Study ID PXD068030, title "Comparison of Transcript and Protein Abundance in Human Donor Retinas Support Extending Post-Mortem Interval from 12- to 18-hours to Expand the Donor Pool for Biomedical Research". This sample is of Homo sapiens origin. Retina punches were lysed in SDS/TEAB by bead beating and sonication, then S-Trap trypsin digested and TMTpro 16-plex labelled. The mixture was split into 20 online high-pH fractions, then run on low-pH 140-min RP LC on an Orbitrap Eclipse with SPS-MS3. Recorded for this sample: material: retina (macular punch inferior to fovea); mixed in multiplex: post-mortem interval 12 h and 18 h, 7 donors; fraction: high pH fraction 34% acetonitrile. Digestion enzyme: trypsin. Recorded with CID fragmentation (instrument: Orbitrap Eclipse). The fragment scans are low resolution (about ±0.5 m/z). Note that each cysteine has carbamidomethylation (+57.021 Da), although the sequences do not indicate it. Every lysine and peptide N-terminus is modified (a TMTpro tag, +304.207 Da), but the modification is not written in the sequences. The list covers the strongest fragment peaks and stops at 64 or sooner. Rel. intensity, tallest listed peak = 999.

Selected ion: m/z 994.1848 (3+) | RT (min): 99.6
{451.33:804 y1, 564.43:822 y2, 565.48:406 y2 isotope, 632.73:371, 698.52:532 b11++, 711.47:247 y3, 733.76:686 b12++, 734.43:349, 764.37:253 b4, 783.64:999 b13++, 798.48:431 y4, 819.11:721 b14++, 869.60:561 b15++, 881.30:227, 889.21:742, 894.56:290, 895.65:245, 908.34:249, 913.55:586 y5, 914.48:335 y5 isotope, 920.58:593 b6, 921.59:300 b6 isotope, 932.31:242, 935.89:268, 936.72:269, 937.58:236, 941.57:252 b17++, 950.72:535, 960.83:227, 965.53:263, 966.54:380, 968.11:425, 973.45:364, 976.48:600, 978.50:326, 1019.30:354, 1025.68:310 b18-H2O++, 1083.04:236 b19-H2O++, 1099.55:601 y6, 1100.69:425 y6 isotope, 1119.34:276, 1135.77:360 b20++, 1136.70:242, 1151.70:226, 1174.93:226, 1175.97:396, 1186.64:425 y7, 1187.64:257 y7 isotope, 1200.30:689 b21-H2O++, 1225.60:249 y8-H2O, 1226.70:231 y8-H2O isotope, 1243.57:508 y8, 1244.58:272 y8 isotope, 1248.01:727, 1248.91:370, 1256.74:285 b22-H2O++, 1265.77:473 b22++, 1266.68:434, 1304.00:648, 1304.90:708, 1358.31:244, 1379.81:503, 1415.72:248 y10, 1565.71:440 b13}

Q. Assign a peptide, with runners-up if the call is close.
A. {"VSCLGVTADGMAVATGSWDSFLK": "99%"}